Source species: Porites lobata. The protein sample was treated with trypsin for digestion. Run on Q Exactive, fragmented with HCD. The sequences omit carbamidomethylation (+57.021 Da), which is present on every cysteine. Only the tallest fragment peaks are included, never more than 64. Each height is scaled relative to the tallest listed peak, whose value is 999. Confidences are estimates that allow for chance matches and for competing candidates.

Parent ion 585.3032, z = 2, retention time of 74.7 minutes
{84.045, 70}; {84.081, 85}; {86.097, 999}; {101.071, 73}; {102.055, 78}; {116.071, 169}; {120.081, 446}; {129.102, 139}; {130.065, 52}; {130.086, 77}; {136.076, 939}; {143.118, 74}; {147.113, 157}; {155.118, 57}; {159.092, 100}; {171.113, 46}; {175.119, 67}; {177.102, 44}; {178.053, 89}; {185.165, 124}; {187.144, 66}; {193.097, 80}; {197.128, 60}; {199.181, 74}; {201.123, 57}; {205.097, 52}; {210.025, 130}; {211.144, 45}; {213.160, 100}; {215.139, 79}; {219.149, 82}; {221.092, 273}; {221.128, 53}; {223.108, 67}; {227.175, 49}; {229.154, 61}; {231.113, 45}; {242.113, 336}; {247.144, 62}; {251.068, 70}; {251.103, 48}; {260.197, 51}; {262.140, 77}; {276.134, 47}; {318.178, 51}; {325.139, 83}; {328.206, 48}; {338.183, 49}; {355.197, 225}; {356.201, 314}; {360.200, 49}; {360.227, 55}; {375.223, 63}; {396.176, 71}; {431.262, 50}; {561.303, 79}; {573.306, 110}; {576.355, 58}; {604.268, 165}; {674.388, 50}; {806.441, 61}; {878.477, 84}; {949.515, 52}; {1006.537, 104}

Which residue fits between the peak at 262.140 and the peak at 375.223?
That is a gap of 113.083, so it matches leucine or isoleucine (L/I) (residue mass 113.084).

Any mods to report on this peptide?
Modifications to report: none.

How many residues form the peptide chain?
The peptide is 10 residues long.

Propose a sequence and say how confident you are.
1) YGAGFLWLDK (firm, 99%)

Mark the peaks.
Imm-K-NH3 84.081; Imm-L/I 86.097; Imm-F 120.081; y1-H2O 129.102; y1-NH3 130.086; Imm-Y 136.076; y1 147.113; Imm-W 159.092; int. GF-CO 177.102; a2 193.097; int. GF 205.097; b2 221.092; y2 262.140; int. AGF 276.134; int. GFL 318.178; y3 375.223; y4 561.303; y5 674.388; y7 878.477; y8 949.515; y9 1006.537

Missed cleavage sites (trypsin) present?
Zero missed sites.

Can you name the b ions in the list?
b2.

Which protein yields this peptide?
Heparanase (PLOB_00025462, A0ABN8NNX0), residues 322 to 331.